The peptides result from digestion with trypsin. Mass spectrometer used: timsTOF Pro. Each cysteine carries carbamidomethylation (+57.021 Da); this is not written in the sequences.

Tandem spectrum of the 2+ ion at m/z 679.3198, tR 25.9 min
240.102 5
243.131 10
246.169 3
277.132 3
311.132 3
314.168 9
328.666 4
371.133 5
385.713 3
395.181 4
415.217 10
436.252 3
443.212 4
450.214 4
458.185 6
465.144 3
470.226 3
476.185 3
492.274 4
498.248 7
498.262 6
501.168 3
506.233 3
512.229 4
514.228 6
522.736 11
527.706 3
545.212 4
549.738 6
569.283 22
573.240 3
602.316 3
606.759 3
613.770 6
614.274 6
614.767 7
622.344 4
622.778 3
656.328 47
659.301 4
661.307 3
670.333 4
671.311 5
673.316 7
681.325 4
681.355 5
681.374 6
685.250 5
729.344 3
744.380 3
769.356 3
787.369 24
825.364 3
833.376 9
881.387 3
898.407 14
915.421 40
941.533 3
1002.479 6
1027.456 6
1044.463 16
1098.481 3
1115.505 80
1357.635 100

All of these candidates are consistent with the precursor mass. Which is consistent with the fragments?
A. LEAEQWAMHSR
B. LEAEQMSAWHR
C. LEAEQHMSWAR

LEAEQMSAWHR, labeled B.

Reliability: almost certain
Fragment assignments: {"y(3) +WHR": 498.262, "y(4) +A": 569.283, "y(5) +S": 656.328, "y(5)²⁺": 328.666, "y(6) +M": 787.369, "y(7) +Q": 915.421, "y(8) +E": 1044.463, "y(8)²⁺": 522.736, "y(9) +A": 1115.505, "y(10)²⁺ +E": 622.778, "b(2) +LE": 243.131, "b(3) +A": 314.168, "b(4) +E": 443.212, "y(6)-H2O": 769.356, "y(7)-NH3": 898.407, "y(8)-NH3": 1027.456, "y(8)-NH3²⁺": 514.228, "y(9)-NH3": 1098.481, "y(9)-NH3²⁺": 549.738, "y(10)-H2O²⁺": 613.770, "y(10)-NH3²⁺": 614.274, "a(4)": 415.217, "prec": 1357.635, "AWH internal": 395.181, "EAEQ internal": 458.185}